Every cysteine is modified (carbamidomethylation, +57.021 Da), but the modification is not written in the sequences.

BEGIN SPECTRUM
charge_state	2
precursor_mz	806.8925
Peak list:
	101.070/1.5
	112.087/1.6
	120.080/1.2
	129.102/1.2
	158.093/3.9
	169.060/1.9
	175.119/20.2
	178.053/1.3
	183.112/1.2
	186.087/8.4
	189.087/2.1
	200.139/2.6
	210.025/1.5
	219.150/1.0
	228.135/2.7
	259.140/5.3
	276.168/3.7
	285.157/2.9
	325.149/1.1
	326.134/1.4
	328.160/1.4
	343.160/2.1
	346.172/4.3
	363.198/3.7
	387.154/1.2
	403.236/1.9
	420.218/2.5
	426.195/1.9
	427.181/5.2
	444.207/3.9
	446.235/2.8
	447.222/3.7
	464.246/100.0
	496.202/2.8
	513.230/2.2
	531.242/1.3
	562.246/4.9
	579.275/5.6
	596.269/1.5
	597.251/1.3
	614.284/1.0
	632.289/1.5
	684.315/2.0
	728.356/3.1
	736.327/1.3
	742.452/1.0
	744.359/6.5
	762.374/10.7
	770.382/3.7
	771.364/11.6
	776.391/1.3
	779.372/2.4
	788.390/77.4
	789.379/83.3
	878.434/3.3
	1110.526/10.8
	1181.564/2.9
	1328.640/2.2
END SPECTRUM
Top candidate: GQVFAPLTDNYTMR
P(correct): 90%
PTMs: none
Calculated monoisotopic mass: 1611.7715 Da
Error: -0.7 ppm
Explained intensity: 13%
Precursor neutral mass: 1611.770 Da
Stretches of unproven order: G1-Q2, P6-D9, N10-M13
Fragment ions: [(101.070, "Imm-Q"), (112.087, "Imm-R-NH3"), (120.080, "Imm-F"), (158.093, "a2"), (169.060, "b2-NH3"), (175.119, "y1"), (186.087, "b2"), (285.157, "b3"), (684.315, "y5"), (1110.526, "y9"), (1181.564, "y10"), (1328.640, "y11")]

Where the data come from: Digestion: trypsin. Spectra from Orbitrap Fusion. Note that fragments of known charge are reported as if singly charged.